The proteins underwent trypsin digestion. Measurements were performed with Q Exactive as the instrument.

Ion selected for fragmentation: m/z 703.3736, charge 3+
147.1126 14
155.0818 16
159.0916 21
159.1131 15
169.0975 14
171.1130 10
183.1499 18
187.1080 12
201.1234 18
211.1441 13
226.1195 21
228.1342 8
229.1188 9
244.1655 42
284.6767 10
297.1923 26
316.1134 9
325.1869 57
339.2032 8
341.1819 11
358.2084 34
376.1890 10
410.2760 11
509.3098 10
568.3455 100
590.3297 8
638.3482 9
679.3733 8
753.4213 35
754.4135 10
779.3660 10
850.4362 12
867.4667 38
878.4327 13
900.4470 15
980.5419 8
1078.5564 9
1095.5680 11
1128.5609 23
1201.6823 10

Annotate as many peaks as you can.
147.1126	y1
244.1655	y2
358.2084	y3
568.3455	y5
284.6767	y5++
753.4213	y7
867.4667	y8
980.5419	y9
1095.5680	y10
155.0818	b2
226.1195	b3
325.1869	b4
509.3098	b6
638.3482	b7
900.4470	b9
1128.5609	b11
341.1819	y3-NH3
679.3733	y6-NH3
850.4362	y8-NH3
1078.5564	y10-NH3
297.1923	a4
169.0975	internal PA
171.1130	internal AV
183.1499	internal PI-CO
201.1234	internal LD-CO
211.1441	internal PI
228.1342	internal IN
229.1188	internal LD
316.1134	internal AED
339.2032	internal QPI
376.1890	internal DFL

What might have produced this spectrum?
- GPAVLAEDFLDINGQPINPK: almost certain